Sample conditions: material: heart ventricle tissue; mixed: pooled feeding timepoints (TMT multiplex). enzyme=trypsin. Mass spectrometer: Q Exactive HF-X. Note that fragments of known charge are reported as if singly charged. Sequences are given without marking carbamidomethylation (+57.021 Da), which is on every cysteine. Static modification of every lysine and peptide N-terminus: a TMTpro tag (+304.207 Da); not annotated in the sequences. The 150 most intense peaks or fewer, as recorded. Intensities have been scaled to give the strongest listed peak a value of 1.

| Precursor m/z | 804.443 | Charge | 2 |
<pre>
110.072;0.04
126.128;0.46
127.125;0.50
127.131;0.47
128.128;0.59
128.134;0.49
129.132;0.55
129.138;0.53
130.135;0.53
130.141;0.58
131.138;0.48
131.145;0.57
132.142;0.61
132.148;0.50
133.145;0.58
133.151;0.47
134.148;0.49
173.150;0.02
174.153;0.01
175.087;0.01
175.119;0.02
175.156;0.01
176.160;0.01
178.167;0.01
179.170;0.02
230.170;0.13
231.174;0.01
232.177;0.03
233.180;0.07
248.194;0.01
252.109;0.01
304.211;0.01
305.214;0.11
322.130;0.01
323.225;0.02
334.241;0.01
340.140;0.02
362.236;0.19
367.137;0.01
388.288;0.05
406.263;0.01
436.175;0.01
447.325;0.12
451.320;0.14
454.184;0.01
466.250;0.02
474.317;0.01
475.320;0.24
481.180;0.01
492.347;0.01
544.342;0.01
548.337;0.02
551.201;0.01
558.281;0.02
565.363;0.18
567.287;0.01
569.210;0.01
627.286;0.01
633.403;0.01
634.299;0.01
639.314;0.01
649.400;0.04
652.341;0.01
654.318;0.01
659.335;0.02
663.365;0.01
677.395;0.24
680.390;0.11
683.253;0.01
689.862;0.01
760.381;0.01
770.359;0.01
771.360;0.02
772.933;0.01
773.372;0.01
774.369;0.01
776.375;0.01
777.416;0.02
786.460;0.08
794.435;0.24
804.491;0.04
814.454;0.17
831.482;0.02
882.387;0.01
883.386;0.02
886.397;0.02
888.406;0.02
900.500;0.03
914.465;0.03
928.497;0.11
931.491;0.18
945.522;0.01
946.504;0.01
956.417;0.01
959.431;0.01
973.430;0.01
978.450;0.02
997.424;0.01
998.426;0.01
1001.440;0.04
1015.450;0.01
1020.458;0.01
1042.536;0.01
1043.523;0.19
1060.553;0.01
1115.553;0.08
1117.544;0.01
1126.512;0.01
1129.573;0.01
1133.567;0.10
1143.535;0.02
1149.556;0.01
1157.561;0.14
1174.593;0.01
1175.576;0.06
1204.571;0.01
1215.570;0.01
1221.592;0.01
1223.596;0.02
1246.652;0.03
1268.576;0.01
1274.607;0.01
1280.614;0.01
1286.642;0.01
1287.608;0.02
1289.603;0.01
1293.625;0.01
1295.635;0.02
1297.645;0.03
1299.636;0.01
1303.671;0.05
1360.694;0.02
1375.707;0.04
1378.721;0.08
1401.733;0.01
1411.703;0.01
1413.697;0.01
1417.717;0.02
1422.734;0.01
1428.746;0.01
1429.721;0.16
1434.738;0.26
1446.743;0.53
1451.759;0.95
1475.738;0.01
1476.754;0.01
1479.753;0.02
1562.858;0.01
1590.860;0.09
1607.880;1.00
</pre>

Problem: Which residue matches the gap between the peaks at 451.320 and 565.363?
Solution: For a gap of 114.043, the match is asparagine (N), with residue mass 114.043.

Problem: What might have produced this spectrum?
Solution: GIW(+15.99)HNDNK, 0.90

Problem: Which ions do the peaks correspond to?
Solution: 1607.880 is p | 132.142 is reporter | 128.128 is reporter | 130.141 is reporter | 133.145 is reporter | 131.145 is reporter | 129.132 is reporter | 130.135 is reporter | 129.138 is reporter | 127.125 is reporter | 132.148 is reporter | 134.148 is reporter | 128.134 is reporter | 131.138 is reporter | 133.151 is reporter | 127.131 is reporter | 126.128 is reporter | 794.435 is y4 | 475.320 is b2 | 677.395 is b3 | 1043.523 is b6 | 362.236 is b1 | 931.491 is y5 | 565.363 is y2 | 814.454 is b4 | 451.320 is y1 | 1157.561 is b7 | 447.325 is a2 | 305.214 is cleaved tag | 928.497 is b5 | 680.390 is y3 | 1133.567 is y6 | 786.460 is a4 | 1115.553 is y6-H2O | 649.400 is a3 | 110.072 is imm. H | 900.500 is a5 | 1246.652 is y7 | 914.465 is y5-NH3 | 548.337 is y2-NH3 | 466.250 is y5²⁺ | 558.281 is y6-H2O²⁺ | 1129.573 is a7 | 367.137 is int. HND | 567.287 is y6²⁺ | 454.184 is int. W(+15.99)HN | 481.180 is int. HNDN | 663.365 is y3-NH3 | 569.210 is int. W(+15.99)HND | 334.241 is a1

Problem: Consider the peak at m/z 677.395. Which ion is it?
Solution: Identity of m/z 677.395: b3 - the first 3 residues (GIW), charge 1+.

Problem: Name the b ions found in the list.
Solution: b1, b2, b3, b4, b5, b6 and b7.

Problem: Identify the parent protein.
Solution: Creatine kinase M-type (CKM, A0A9F2QYM1), residues 216 to 223.

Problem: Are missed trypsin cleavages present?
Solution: The peptide contains none.